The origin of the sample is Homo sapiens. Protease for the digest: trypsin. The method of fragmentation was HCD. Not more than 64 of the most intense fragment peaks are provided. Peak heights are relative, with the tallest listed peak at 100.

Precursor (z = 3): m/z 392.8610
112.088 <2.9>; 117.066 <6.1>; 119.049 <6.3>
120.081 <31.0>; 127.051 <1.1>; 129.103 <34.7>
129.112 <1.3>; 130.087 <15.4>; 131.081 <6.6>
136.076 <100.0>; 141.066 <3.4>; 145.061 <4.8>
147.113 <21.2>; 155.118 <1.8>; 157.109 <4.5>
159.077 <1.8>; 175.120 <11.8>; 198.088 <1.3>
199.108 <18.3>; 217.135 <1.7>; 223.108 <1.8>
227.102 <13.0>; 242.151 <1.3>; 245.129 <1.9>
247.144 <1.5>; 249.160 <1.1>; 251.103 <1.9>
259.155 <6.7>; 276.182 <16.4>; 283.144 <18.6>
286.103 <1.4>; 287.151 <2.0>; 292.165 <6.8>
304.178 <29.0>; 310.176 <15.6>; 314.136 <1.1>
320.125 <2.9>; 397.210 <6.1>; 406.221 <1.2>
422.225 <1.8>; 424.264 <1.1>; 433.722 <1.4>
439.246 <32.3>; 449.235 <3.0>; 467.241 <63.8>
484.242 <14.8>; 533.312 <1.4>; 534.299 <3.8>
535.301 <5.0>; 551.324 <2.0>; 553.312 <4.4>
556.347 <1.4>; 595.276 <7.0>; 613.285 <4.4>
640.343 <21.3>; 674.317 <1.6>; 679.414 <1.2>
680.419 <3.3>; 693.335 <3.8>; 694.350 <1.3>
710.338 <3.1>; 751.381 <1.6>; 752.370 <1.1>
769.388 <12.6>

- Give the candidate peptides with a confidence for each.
  RFYPESSYK
Confidence in the match: almost certain

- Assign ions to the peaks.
  112.088 = imm R-NH3, 120.081 = imm F, 129.103 = y1-H2O, 129.112 = a1, 130.087 = y1-NH3, 136.076 = imm Y, 147.113 = y1, 199.108 = y3^2, 223.108 = int. SY-CO, 227.102 = int. PE, 251.103 = int. SY, 276.182 = a2, 287.151 = b2-NH3, 292.165 = y2-H2O, 304.178 = b2, 310.176 = y2, 314.136 = int. PES, 397.210 = y3, 439.246 = a3, 449.235 = b3-H2O, 467.241 = b3, 484.242 = y4, 595.276 = y5-H2O, 613.285 = y5, 693.335 = b5, 710.338 = y6

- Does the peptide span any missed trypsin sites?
  1 skipped, after R1.

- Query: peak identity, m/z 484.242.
  m/z 484.242 is assigned as y4, that is, the last 4 residues (SSYK), charge 1+.